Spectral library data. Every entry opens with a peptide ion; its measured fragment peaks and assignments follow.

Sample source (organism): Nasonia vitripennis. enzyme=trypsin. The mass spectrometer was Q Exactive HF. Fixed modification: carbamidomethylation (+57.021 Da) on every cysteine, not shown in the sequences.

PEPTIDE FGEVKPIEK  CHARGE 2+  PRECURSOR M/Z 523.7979
(84.045 72) (immonium E-H2O)
(84.081 329) (immonium K-NH3)
(86.097 810) (immonium L/I)
(88.040 87)
(101.071 66)
(102.055 172) (immonium E)
(110.071 330)
(120.081 841) (immonium F)
(129.102 1000) (y1-H2O)
(130.086 217) (y1-NH3)
(136.076 300)
(143.081 52)
(147.113 406) (y1)
(155.081 63)
(157.133 205)
(173.092 142)
(173.129 97)
(175.119 103)
(177.102 101) (a2)
(185.129 150)
(187.072 63) (internal GE)
(187.144 385)
(189.087 47)
(201.087 63)
(201.123 49)
(205.097 261) (b2)
(215.139 82)
(217.082 48)
(228.171 86) (internal VK)
(233.128 107)
(233.165 104)
(234.123 89)
(258.144 115) (y2-H2O)
(275.208 69)
(276.156 76) (y2)
(334.141 238) (b3)
(340.189 53) (internal PIE)
(352.198 88)
(362.217 84)
(376.151 61)
(405.215 59) (a4)
(412.747 116) (y7-H2O²⁺)
(433.209 73) (b4)
(450.263 338) (y8²⁺)
(468.280 61) (y4-H2O)
(486.292 328) (y4)
(495.795 114)
(555.322 62)
(564.328 53)
(583.776 198)
(586.367 112)
(614.388 157) (y5)
(618.317 71)
(671.395 58)
(713.456 149) (y6)
(723.425 63)
(771.440 48) (b7)
(785.385 58)
(834.393 223)
(842.495 62) (y7)
(899.524 122) (y8)
(900.501 96)
(906.440 66)
(990.580 126)
Conf.: 99%

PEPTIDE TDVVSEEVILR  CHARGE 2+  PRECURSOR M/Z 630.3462
(101.071 60)
(102.055 70) (immonium E)
(110.071 82)
(120.081 244)
(129.102 407)
(130.065 62)
(130.086 59)
(133.043 68)
(136.076 293)
(143.118 97)
(147.112 125)
(159.092 68)
(159.112 188)
(171.076 91)
(171.112 180)
(171.149 136)
(173.128 38)
(175.119 281) (y1)
(185.165 60)
(187.107 177)
(189.086 153) (a2)
(199.107 75)
(199.144 76)
(199.180 71)
(201.123 85)
(215.139 60)
(217.082 539) (b2)
(227.175 31)
(228.134 35)
(288.154 67) (a3)
(288.202 64) (y2)
(316.150 602) (b3)
(385.254 93)
(400.220 181)
(401.286 32) (y3)
(418.217 64)
(431.268 95)
(459.253 66)
(489.258 119)
(500.354 96) (y4)
(514.770 71)
(556.343 60)
(588.324 77)
(601.328 96)
(616.369 239)
(617.365 98)
(657.820 80)
(702.377 144)
(717.369 65)
(719.418 33)
(758.442 136) (y6)
(776.443 76)
(782.415 35)
(799.430 533)
(840.498 35)
(845.285 33)
(845.471 1000) (y7)
(889.526 160)
(898.510 32)
(944.541 548) (y8)
(958.547 35)
(988.589 143)
(1001.583 33)
(1043.603 138) (y9)
Conf.: 99%

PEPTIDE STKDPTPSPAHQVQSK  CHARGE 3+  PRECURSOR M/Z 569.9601
(117.810 32)
(129.102 1000) (y1-H2O)
(130.086 56) (y1-NH3)
(143.081 58)
(147.113 154) (y1)
(161.091 56) (a2)
(171.113 51) (internal PT-CO)
(185.092 125) (internal PS)
(189.087 110) (b2)
(199.108 147) (internal PT)
(216.094 39)
(226.119 67)
(230.150 42) (internal TK)
(234.145 42) (y2)
(314.136 35) (internal DPT)
(345.174 48) (y3-NH3)
(363.696 132) (y6²⁺)
(383.195 39) (internal PTPS)
(414.196 121) (b4-H2O)
(432.208 345) (b4)
(442.229 36) (internal TKDP)
(447.743 398) (y8²⁺)
(461.267 44) (y4)
(496.252 41)
(506.292 117)
(507.271 32)
(530.782 34) (y10-H2O²⁺)
(539.785 418) (y10²⁺)
(564.289 48) (precursor-NH3³⁺)
(589.329 150) (y5)
(590.316 63) (y11²⁺)
(595.297 61)
(612.295 65) (b6-H2O)
(629.831 65) (y12-H2O²⁺)
(630.316 165) (b6)
(638.834 367) (y12²⁺)
(688.344 47)
(696.346 174) (y13²⁺)
(726.386 138) (y6)
(760.393 41) (y14²⁺)
(760.895 111)
(797.415 47) (y7)
(894.477 339) (y8)
(981.516 46) (y9)
(982.507 60)
(1078.568 237) (y10)
Conf.: 99%

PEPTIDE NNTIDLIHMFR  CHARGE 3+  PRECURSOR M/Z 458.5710
(98.024 62)
(102.055 65)
(110.071 670) (immonium H)
(120.081 636) (immonium F)
(129.102 393)
(130.065 131)
(130.086 151)
(136.075 335)
(143.117 63)
(147.112 343)
(159.091 81)
(169.134 294)
(173.128 769)
(175.119 348) (y1)
(184.071 248)
(185.164 60)
(187.144 504) (internal TI-CO)
(195.040 141)
(197.128 134) (internal TI-H2O)
(199.180 713) (internal LI-CO)
(201.123 418) (internal ID-CO)
(212.066 279) (b2-NH3)
(214.117 117)
(215.139 187) (internal TI)
(217.136 277)
(223.107 142)
(227.174 167) (internal LI)
(229.093 186) (b2)
(229.119 204) (internal ID)
(243.133 134)
(244.165 153)
(245.130 67)
(260.196 162)
(295.647 551) (y4²⁺)
(296.087 67)
(296.195 62)
(318.107 82)
(322.186 187) (y2)
(330.164 173) (internal TID)
(342.201 146) (internal IDL)
(352.188 85) (y5²⁺)
(408.730 172) (y6²⁺)
(418.199 65)
(431.191 172)
(441.216 67)
(441.881 69)
(453.227 579) (y3)
(466.244 625) (y7²⁺)
(473.305 82)
(522.785 228) (y8²⁺)
(531.312 78)
(553.344 76)
(590.286 1000) (y4)
(599.270 69)
(635.374 198)
(670.447 192)
(690.380 747)
(696.237 154)
(697.466 76)
(703.366 348) (y5)
(714.472 318)
(803.472 264)
(816.462 134)
(931.480 495) (y7)
Conf.: 99%

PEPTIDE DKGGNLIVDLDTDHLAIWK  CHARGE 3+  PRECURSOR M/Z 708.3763
(147.112 277) (y1)
(159.091 387) (immonium W)
(173.129 158)
(175.118 143)
(183.112 106)
(185.164 168)
(187.070 106)
(187.144 129)
(200.139 198)
(201.123 261)
(204.134 257)
(209.091 209)
(226.118 369) (b2-H2O)
(227.101 130) (b2-NH3)
(227.174 121)
(229.092 114) (internal GGN)
(229.117 240)
(244.128 139) (b2)
(256.144 315)
(258.108 125)
(284.139 424)
(314.179 123)
(333.191 308) (y2)
(342.175 130) (internal GGNL)
(384.227 105) (y6²⁺)
(487.264 278)
(517.310 128) (y4)
(568.272 124) (b6-NH3)
(574.298 335)
(579.771 1000)
(585.308 254) (b6)
(606.322 148) (y10²⁺)
(651.334 161)
(681.353 127) (b7-NH3)
(689.324 464)
(698.385 238) (b7)
(699.368 121)
(703.363 105)
(713.363 149) (y12²⁺)
(747.353 117) (b14²⁺)
(766.371 119)
(778.367 110)
(797.442 108) (b8)
(811.390 118)
(839.424 200) (b16²⁺)
(875.402 937)
(881.417 106)
(882.465 104)
(889.443 194)
(895.963 115) (b17²⁺)
(912.483 241) (b9)
(913.469 121)
(983.537 193) (y8)
(994.483 118)
(1039.022 187)
(1061.485 379)
(1088.547 114)
(1093.539 105)
(1098.560 240) (y9)
(1141.599 134)
(1158.533 645)
(1326.667 275) (y11)
(1425.730 274) (y12)
(1426.759 197)
Conf.: 99%